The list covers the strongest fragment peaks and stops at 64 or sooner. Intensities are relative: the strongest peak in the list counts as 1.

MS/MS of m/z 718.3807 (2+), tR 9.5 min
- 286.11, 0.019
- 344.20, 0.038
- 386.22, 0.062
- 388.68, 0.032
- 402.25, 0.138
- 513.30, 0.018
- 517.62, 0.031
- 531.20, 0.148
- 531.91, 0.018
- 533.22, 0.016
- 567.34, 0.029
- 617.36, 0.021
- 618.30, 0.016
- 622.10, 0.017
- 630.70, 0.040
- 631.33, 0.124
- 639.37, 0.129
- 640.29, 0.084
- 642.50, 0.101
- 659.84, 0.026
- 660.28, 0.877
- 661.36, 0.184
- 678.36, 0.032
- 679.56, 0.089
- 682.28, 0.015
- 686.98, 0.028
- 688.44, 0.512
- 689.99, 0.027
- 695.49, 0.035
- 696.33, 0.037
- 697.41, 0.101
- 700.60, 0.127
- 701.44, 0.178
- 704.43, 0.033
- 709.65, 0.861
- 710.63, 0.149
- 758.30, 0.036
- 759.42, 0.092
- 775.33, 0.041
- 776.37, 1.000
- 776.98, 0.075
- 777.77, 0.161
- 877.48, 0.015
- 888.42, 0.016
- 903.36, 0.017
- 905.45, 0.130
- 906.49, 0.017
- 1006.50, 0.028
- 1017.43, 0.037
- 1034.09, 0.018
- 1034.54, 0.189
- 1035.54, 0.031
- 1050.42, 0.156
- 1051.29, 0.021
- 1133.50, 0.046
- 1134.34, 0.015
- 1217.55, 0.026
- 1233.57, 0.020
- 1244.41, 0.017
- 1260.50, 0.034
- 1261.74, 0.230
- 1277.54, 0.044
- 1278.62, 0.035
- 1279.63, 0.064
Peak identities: y3 +VQR (402.25), y4 +E (531.20), y5 +E (660.28), y6 +D (775.33), y8 +FQ (1050.42), b1 +(+229.16)-R (386.22), b3 +FQ (661.36), b4 +D (776.37), b5 +E (905.45), b6 +E (1034.54), b7 +V (1133.50), b8 +Q (1261.74), b8++ (631.33), b4-NH3 (759.42), b5-NH3 (888.42), b6-NH3 (1017.43), a6 (1006.50), a8 (1233.57), precursor-H2O++ (709.65), b5 iso1 (906.49), b6 iso1 (1035.54), y8 iso1 (1051.29), b7 iso1 (1134.34)
Likeliest peptide: (+229.16)-RFQDEEVQR - 99%
Chemical formula: C58[13C]4H99N18[15N]O20; Monoisotopic mass: 1434.7418 Da; Matched intensity: 64%; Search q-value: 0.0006; Protein's organism: Escherichia coli; Precursor neutral mass: 1434.747 Da

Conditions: The sample under study is from Escherichia coli. Experimental condition: strain: DH5-alpha; material: cell lysate digest; medium: LB broth. enzyme=trypsin. Precursors were fragmented using CID; instrument: Orbitrap Fusion. Fragment tolerance: 0.5 m/z.